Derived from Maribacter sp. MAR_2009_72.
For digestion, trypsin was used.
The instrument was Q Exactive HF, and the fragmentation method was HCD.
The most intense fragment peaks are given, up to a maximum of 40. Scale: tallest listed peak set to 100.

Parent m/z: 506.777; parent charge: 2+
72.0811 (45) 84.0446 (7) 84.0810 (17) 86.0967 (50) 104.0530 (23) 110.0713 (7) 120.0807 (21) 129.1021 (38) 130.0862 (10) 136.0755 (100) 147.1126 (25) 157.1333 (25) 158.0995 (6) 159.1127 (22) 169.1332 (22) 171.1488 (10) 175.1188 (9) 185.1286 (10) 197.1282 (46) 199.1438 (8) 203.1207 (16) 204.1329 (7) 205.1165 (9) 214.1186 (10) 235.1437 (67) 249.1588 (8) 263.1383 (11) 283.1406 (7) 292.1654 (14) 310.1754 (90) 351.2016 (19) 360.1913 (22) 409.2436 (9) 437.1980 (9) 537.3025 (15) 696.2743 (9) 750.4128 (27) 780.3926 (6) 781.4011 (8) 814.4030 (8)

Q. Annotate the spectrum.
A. 147.1126 y1, 204.1329 y2, 351.2016 y3, 537.3025 y5, 750.4128 y7, 263.1383 b2, 129.1021 y1-H2O, 130.0862 y1-NH3, 310.1754 y6-NH3 2+, 235.1437 a2, 214.1186 VN internal, 72.0811 imm(V), 84.0810 imm(K-NH3), 120.0807 imm(F), 136.0755 imm(Y)

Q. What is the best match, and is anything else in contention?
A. YVNVSVFGK
Assignment confidence: firm, 99%
Other candidates: none close

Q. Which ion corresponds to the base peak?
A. m/z 136.0755 is imm(Y): the immonium ion of tyrosine.